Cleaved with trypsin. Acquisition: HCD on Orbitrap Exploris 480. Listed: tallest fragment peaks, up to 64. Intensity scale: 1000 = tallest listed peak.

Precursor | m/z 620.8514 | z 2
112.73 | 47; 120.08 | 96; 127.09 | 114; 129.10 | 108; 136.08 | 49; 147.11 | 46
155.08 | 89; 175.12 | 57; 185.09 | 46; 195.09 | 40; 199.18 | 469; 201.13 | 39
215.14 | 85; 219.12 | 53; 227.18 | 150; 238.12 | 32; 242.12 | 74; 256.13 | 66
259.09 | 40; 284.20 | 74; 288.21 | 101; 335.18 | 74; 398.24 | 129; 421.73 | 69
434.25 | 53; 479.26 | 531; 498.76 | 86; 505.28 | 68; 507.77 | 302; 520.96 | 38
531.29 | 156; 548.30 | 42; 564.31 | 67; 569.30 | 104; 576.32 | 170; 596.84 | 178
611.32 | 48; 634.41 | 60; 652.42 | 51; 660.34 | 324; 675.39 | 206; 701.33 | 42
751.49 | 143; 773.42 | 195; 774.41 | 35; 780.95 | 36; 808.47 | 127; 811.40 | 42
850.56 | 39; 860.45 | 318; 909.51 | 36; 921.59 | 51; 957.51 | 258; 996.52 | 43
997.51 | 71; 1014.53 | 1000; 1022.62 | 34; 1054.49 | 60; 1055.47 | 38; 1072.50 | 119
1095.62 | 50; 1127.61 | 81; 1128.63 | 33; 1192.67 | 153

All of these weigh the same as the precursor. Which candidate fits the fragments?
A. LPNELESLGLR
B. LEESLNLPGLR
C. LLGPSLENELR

Answer: C
The matched b and y ions number 4 for A, 4 for B and 14 for C.

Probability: 0.99
Interpreted peaks:
int. GP-CO: 127.09
int. GP: 155.08
y1: 175.12
int. PS: 185.09
a2: 199.18
int. SL: 201.13
b2: 227.18
int. GPS: 242.12
b3: 284.20
y2: 288.21
y7-H2O++: 421.73
y8++: 479.26
y9-H2O++: 498.76
y9++: 507.77
y4: 531.29
y10++: 564.31
y5: 660.34
y6: 773.42
y7: 860.45
y8: 957.51
y9-H2O: 996.52
y9-NH3: 997.51
y9: 1014.53
y10: 1127.61
Probable second peptide in the scan: EEIKEAEAGDIVAAVGMK/3 at m/z 620.66, with y1 147.11, b2 259.09, y3 335.18, y4 434.25, y5 505.28, y6 576.32, y7 675.39